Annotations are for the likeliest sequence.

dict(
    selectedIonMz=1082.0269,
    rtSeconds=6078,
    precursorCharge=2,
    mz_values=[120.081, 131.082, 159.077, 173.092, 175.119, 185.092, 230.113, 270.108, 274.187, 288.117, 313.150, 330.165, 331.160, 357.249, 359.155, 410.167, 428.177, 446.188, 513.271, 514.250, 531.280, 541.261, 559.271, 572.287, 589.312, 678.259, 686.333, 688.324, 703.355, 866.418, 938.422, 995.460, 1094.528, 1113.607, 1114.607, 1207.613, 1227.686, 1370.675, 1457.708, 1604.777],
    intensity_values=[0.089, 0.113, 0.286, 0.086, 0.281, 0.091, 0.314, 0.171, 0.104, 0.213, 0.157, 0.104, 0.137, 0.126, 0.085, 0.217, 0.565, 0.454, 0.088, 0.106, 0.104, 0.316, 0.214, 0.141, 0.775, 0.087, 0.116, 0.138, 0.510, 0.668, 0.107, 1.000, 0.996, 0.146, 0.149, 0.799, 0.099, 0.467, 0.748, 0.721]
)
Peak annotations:
y1 175.119
y2 274.187
y5 589.312
y6 703.355
y7 866.418
y8 995.460
y9 1094.528
y10 1207.613
y11 1370.675
y12 1457.708
y13 1604.777
b2 159.077
b3 230.113
b4 331.160
b5 446.188
b6 559.271
y5-NH3 572.287
y6-NH3 686.333
b4-H2O 313.150
b5-H2O 428.177
b6-H2O 541.261
b7-H2O 688.324
b9-H2O 938.422
a2 131.082
a6 531.280
int. AT 173.092
int. PS 185.092
int. ATD-H2O 270.108
int. ATD 288.117
int. TDI 330.165
int. AATD 359.155
immonium F 120.081
Top candidate: SAATDIFSYLVEYNPSMVR, almost certain
Modified residues: none
Monoisotopic mass: 2162.0354 Da
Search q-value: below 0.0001
Protein match: Serine/threonine-protein phosphatase 4 regulatory subunit 3A (PPP4R3A, Q6IN85)
Location: 379-397
Species: Homo sapiens

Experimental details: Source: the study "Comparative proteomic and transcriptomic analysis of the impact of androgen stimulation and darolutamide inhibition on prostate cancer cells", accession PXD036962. The biological material was derived from Homo sapiens. The protease used was trypsin. Note that the data were acquired on Q Exactive Plus with HCD fragmentation.